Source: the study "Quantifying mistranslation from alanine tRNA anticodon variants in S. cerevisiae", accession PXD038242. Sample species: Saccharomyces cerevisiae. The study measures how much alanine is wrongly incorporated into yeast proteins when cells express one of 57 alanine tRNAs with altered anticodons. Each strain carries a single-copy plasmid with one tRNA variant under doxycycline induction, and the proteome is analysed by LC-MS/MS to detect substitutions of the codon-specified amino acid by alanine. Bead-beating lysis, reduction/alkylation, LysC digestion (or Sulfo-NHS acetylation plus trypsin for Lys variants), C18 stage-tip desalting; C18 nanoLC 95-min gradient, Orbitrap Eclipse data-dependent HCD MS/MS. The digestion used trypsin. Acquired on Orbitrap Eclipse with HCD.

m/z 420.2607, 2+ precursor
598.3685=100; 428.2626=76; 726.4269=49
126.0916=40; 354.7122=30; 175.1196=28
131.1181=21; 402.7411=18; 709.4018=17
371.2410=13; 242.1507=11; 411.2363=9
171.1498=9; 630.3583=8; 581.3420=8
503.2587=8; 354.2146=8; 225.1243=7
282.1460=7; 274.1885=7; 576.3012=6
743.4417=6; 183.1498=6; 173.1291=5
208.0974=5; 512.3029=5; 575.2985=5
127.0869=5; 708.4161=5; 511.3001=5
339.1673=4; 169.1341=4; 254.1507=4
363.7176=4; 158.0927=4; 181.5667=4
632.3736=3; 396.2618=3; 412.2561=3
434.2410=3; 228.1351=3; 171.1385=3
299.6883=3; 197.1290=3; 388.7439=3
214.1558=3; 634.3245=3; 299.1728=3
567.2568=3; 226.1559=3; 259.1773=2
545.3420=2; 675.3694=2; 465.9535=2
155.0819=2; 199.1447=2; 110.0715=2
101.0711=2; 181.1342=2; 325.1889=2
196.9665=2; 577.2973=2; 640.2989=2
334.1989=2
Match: IQK[Acetyl]GPVR
Estimated probability: 0.99
Formula: C37H66N12O10; Precursor mass error: +5.2 ppm; Share of listed intensity explained: 67%; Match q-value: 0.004
Marked peaks:
175.1196	y1
274.1885	y2
371.2410	y3
428.2626	y4
598.3685	y5
299.6883	y5²⁺
726.4269	y6
363.7176	y6²⁺
242.1507	b2
412.2561	b3
158.0927	y1-NH3
354.2146	y3-NH3
411.2363	y4-NH3
581.3420	y5-NH3
709.4018	y6-NH3
225.1243	b2-NH3
214.1558	a2
127.0869	int(GP-CO)
155.0819	int(GP)
169.1341	int(PV-CO)
197.1290	int(PV)
228.1351	int(K[Acetyl]G)
254.1507	int(GPV)
299.1728	int(QK[Acetyl])
325.1889	int(K[Acetyl]GP)
101.0711	imm. Q
126.0916	imm. K(ac)-NH3